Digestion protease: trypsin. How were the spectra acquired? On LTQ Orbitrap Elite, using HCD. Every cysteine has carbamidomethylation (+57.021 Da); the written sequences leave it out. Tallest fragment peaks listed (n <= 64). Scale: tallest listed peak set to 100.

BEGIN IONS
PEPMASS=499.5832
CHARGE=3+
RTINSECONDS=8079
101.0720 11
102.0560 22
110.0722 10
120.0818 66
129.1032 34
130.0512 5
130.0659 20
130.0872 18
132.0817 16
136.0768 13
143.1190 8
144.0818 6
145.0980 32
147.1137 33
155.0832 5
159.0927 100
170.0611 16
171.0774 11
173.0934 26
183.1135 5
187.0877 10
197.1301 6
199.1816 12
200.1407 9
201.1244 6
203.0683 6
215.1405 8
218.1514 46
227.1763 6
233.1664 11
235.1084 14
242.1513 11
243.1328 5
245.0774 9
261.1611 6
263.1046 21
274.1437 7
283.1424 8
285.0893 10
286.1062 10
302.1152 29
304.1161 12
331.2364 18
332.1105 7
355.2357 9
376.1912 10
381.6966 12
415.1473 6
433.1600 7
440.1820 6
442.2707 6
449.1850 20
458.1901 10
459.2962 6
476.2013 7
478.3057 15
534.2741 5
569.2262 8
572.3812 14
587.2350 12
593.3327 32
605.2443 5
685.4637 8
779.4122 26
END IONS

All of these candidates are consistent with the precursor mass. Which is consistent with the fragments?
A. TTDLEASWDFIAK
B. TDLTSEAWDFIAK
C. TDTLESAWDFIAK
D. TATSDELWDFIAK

D. b and y ions matched in the spectrum: 6 for A, 6 for B, 6 for C and 10 for D.

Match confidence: firm
Peak labels: 159.0927: immonium W | 120.0818: immonium F | 218.1514: y2 | 129.1032: y1-H2O | 147.1137: y1 | 145.0980: a2 | 593.3327: y5 | 302.1152: int WD | 779.4122: y6 | 173.0934: b2 | 102.0560: immonium E | 263.1046: int DF | 449.1850: int WDF | 331.2364: y3 | 130.0872: y1-NH3 | 478.3057: y4 | 235.1084: int DF-CO | 587.2350: b6-H2O | 304.1161: int TSD | 381.6966: y6-NH3++ | 233.1664: int FI-CO | 286.1062: int TSD-H2O | 376.1912: int DFI | 458.1901: b5-H2O | 245.0774: int DE | 200.1407: y2-H2O | 433.1600: int TSDE | 332.1105: int SDE | 476.2013: b5 | 274.1437: b3 | 261.1611: int FI | 203.0683: int SD | 201.1244: y2-NH3 | 155.0832: b2-H2O | 605.2443: b6